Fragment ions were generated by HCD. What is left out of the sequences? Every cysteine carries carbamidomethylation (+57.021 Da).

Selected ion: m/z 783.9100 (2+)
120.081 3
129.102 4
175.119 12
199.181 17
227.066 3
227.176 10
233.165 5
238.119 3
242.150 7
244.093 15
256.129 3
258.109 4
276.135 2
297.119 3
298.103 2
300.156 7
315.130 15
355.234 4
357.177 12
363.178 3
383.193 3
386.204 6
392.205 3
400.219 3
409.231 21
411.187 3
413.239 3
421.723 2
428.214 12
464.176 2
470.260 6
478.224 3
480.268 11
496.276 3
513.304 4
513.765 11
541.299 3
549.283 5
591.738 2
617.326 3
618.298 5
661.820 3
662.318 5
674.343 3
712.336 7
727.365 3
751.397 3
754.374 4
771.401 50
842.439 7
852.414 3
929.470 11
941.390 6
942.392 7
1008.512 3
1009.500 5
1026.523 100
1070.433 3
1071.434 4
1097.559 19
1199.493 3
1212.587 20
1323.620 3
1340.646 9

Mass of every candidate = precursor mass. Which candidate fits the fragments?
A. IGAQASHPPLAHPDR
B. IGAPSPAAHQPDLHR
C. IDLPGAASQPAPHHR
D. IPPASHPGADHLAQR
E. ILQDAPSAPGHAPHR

E. b and y ions matched in the spectrum: 3 for A, 3 for B, 7 for C, 2 for D and 21 for E.

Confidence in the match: firm
Peak identities: 175.12 y1+, 409.23 y3+, 480.27 y4+, 617.33 y5+, 674.34 y6+, 771.40 y7+, 386.20 y7++, 842.44 y8+, 421.72 y8++, 929.47 y9+, 1026.52 y10+, 513.77 y10++, 1097.56 y11+, 549.28 y11++, 1212.59 y12+, 1340.65 y13+, 727.37 y14++, 227.18 b2+, 355.23 b3+, 470.26 b4+, 541.30 b5+, 392.21 y3-NH3+, 754.37 y7-NH3+, 1008.51 y10-H2O+, 1009.50 y10-NH3+, 1323.62 y13-NH3+, 661.82 y13-H2O++, 662.32 y13-NH3++, 199.18 a2+, 513.30 a5+, 238.12 int(APS-H2O), 242.15 int(LQ), 244.09 int(QD), 256.13 int(APS), 315.13 int(QDA), 357.18 int(LQD), 363.18 int(APGH), 428.21 int(LQDA)